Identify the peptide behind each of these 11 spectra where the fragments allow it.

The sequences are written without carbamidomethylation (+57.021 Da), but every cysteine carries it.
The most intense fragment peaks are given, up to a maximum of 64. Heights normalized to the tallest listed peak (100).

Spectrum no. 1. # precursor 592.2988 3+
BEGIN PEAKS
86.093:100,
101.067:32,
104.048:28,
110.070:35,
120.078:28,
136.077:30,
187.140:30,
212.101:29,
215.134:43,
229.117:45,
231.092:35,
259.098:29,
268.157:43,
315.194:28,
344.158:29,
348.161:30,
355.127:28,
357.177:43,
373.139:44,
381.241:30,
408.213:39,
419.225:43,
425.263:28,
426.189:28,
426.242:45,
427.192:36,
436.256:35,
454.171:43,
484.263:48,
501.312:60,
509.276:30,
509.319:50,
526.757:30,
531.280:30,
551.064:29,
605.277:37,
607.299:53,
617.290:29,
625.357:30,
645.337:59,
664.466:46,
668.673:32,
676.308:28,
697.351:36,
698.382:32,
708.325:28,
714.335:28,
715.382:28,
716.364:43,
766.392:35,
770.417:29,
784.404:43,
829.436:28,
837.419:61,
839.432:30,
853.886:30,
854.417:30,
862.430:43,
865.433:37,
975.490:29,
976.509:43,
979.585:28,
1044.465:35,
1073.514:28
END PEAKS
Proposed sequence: no confident match

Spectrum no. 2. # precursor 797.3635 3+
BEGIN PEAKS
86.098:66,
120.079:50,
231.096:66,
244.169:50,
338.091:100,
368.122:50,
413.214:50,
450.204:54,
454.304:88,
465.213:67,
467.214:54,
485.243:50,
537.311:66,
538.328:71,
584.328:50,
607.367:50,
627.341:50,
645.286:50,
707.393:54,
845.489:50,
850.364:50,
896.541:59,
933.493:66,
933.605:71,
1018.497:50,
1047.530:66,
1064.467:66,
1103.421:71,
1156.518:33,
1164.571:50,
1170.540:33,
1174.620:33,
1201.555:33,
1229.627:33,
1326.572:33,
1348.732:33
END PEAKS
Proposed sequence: no confident match

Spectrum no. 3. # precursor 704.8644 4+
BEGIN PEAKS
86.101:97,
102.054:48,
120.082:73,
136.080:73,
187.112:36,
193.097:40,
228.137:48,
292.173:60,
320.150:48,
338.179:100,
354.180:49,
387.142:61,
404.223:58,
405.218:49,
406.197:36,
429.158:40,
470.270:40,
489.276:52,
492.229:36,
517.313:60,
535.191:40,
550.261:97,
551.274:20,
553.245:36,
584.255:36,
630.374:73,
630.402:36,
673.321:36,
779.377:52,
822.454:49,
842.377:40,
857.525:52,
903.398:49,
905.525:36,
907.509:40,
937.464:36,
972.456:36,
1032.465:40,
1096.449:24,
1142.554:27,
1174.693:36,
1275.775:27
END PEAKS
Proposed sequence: unknown

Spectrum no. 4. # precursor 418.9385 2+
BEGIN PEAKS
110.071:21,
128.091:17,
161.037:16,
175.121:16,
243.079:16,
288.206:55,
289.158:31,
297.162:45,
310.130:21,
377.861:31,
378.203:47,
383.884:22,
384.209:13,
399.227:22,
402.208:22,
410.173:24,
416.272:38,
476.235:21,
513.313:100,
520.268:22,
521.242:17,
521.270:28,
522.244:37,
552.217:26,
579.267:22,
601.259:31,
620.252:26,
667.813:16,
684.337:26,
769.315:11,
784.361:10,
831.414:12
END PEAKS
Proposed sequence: no confident match

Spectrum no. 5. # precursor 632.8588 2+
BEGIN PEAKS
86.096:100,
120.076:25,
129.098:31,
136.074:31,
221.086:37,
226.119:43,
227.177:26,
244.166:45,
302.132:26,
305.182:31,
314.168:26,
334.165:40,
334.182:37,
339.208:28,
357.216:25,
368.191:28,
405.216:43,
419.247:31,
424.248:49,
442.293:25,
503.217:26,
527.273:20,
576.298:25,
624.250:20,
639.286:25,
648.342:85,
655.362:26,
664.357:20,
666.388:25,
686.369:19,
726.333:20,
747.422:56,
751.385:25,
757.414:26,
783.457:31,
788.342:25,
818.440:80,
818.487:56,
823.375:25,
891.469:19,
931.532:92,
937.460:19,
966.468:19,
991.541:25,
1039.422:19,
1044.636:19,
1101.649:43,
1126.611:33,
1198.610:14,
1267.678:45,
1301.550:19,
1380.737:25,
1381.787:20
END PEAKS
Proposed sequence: YGLLAVLETSAK
Probability correct: 65%
Other contenders: none
Labelled peaks:
86.096: imm(L/I)
136.074: imm(Y)
305.182: y3
334.182: b3
747.422: y7
931.532: y9
1044.636: y10
1101.649: y11

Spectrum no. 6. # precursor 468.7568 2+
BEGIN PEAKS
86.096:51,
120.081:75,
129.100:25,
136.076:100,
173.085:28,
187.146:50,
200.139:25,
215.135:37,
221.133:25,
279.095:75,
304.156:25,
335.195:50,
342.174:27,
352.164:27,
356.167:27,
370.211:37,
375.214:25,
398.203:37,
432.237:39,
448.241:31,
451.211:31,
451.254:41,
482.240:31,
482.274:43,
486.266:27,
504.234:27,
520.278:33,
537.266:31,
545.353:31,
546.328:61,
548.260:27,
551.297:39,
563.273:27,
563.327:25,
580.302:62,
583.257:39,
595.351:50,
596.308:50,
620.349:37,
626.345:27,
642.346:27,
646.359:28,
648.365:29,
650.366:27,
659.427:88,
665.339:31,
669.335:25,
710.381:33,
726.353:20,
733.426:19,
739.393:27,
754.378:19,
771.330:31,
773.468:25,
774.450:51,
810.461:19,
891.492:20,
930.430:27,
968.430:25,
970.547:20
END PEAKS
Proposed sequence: unknown

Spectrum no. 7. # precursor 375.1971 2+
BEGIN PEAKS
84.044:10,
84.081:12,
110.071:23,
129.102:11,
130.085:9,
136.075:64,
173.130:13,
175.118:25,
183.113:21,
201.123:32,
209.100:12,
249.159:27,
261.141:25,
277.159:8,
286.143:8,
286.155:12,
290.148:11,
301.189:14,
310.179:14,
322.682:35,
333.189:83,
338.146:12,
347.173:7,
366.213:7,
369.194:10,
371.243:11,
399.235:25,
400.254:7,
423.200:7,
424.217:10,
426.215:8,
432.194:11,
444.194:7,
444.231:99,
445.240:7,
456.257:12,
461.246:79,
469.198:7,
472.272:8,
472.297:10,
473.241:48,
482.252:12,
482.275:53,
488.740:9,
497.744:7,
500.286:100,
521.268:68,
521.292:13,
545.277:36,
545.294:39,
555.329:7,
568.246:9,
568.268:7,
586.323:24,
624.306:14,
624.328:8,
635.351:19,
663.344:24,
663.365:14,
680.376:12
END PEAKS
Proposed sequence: no peptide assigned

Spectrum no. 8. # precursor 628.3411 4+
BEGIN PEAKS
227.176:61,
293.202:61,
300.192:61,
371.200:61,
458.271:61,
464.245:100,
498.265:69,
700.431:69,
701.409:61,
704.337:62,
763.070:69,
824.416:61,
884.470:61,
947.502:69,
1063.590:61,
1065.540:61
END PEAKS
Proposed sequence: unknown

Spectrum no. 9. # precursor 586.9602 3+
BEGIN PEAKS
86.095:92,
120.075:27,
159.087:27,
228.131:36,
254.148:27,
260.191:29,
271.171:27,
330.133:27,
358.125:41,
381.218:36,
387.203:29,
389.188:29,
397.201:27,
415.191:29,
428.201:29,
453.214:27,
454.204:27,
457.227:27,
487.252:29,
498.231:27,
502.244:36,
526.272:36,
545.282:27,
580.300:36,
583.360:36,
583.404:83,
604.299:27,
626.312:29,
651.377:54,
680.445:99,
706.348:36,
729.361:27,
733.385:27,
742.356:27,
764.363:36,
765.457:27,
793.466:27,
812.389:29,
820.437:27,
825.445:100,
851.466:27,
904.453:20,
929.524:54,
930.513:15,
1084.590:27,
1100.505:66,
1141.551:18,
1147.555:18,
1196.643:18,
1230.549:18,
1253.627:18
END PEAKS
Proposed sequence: unassigned

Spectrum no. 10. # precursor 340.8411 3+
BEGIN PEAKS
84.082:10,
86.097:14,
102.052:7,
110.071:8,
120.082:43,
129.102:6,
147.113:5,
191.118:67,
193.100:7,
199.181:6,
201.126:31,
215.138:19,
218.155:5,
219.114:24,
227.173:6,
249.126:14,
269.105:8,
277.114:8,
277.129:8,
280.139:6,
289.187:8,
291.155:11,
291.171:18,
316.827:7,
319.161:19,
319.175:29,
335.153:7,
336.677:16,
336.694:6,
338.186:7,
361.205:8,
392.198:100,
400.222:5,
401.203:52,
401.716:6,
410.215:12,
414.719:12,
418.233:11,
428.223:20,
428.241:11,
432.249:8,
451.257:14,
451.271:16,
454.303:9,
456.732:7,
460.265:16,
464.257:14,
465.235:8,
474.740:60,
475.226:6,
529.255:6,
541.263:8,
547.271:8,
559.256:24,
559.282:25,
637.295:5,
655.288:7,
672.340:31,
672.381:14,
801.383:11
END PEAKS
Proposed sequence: not identified

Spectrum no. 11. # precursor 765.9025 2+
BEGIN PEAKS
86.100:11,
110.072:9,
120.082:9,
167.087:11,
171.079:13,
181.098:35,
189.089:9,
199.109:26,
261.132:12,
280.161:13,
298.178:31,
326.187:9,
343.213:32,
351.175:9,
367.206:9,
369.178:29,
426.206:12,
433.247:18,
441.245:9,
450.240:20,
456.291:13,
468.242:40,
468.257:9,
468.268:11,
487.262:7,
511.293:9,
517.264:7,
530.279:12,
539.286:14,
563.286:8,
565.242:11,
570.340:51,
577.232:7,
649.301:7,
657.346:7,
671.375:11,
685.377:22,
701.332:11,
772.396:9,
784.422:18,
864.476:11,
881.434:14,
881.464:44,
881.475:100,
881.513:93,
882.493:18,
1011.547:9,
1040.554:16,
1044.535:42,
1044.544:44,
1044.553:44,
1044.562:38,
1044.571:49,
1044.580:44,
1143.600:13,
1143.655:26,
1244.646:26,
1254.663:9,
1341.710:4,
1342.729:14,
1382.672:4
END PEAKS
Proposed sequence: no confident match

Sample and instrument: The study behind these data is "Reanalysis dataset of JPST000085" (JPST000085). Sample origin: Homo sapiens. Proteins were digested with trypsin. Instrument for these spectra: TripleTOF 5600.